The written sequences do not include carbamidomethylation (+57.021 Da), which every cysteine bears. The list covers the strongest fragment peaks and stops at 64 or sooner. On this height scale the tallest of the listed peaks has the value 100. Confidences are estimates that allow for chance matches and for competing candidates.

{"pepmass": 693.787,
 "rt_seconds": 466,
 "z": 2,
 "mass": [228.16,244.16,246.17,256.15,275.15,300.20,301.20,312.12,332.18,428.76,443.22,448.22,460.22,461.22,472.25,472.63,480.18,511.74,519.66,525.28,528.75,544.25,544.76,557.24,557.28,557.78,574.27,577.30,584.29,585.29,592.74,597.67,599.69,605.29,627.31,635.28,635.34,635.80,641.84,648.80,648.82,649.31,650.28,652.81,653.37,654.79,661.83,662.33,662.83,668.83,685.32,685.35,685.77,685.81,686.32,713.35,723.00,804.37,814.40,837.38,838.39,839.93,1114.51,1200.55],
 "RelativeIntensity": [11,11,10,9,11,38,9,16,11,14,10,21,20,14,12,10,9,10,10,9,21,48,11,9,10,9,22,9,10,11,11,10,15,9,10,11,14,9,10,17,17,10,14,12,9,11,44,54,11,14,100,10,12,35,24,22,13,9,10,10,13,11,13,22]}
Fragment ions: {"a2": 246.17, "b2-H2O": 256.15, "y3": 300.20, "b4": 460.22, "y9²⁺": 528.75, "b9²⁺": 544.25, "b5-NH3 or y10²⁺": 557.24, "b5": 574.27, "y5": 584.29, "y11": 1200.55}
Putative peptide: WSGENTQHM(ox)PPS
Est. probability: 98%
Molecular formula: C58H83N17O21S | Calculated monoisotopic mass: 1385.5670 Da | Explained intensity: 20% | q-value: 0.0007 | Source protein: Uncharacterized transporter YBR287W (YBR287W, P38355) | Taxon: Saccharomyces cerevisiae | Observed mass: 1385.559 Da | Residues the ladder does not order: S2-G3, T6-Q7, H8-M9, P10-S12

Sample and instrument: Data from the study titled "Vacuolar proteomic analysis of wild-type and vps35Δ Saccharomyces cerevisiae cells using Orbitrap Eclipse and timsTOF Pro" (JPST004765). Species sampled: Saccharomyces cerevisiae. Sample details: strain: BY4741; material: isolated vacuoles; genotype: wild type; time: stationary phase. Proteins were digested with trypsin. Fragments were measured at unit resolution, so match them within 0.5 m/z.